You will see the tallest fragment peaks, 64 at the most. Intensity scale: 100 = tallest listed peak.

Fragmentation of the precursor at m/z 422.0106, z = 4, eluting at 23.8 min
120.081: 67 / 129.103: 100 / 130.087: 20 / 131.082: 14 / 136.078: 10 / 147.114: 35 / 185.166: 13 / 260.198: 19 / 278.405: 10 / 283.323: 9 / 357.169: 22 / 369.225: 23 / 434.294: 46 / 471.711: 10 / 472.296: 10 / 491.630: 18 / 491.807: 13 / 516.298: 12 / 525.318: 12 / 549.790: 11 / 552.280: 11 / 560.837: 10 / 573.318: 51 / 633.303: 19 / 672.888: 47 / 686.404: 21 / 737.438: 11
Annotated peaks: 147.114: y1 | 260.198: y2 | 434.294: y8(2+) | 491.807: y9(2+) | 672.888: y12(2+) | 491.630: y13(3+) | 129.103: y1-H2O | 130.087: y1-NH3 | 185.166: a2 | 120.081: imm(F)
Peptide matches: {"LVKTNFDLRPAGIIK": "90%"}
Mods: none | Monoisotopic mass: 1684.0036 Da | Explained intensity: 59% | Taxon: Acididesulfobacillus acetoxydans | Measured neutral mass: 1684.013 Da

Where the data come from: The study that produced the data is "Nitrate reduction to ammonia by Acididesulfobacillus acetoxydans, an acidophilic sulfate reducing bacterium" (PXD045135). Sample species: Acididesulfobacillus acetoxydans. Experimental condition: strain: DSM 29876; material: cells; medium: anoxic basal medium with glycerol and yeast extract; time: mid-exponential phase; treatment: sulfate as electron acceptor (20 mM sulfate). enzyme=trypsin. Instrument = Orbitrap Exploris 480; fragmentation = HCD.